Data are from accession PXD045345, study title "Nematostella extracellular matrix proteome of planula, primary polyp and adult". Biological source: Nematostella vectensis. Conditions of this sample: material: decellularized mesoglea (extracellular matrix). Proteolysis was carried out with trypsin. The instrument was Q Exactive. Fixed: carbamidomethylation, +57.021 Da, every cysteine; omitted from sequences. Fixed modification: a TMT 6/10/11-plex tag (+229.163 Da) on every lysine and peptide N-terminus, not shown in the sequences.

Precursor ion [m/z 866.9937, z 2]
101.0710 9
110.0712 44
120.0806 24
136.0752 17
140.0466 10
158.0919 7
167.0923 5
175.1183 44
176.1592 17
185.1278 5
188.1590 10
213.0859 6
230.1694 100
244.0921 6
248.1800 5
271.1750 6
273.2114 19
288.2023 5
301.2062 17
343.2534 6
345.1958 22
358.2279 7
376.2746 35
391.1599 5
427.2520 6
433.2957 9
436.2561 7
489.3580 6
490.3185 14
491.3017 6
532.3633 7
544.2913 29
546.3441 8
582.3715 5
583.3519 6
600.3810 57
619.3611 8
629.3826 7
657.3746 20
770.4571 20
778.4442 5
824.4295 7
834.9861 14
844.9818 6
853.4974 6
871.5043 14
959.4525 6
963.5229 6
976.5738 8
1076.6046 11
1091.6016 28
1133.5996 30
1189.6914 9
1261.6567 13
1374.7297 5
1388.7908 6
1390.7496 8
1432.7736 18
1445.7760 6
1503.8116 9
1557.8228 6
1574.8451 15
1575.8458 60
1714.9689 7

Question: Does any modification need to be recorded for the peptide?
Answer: Negative.

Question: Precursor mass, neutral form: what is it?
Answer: 1731.973 Da [(m/z − 1.00728) × 2].

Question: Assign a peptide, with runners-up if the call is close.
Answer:
#1 AGGEILTFDQLALR, 99%

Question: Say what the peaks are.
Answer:
ion	m/z
y1	175.1183
y2	288.2023
y5	600.3810
y8	963.5229
y9	1076.6046
y10	1189.6914
y13	1432.7736
b1	301.2062
b2	358.2279
b4	544.2913
b5	657.3746
b6	770.4571
b7	871.5043
b9	1133.5996
b10	1261.6567
b11	1374.7297
b12	1445.7760
y1-NH3	158.0919
y2-NH3	271.1750
y5-NH3	583.3519
b7-H2O	853.4974
a1	273.2114
a5	629.3826
int. LA	185.1278
int. DQ	244.0921
int. FDQ	391.1599
immonium Q	101.0710
immonium F	120.0806
whole tag	230.1694

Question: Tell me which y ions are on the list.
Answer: y1, y2, y5, y8, y9, y10 and y13.

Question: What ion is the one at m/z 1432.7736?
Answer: The m/z 1432.7736 peak is y13, meaning the last 13 residues (GGEILTFDQLALR), charge 1+.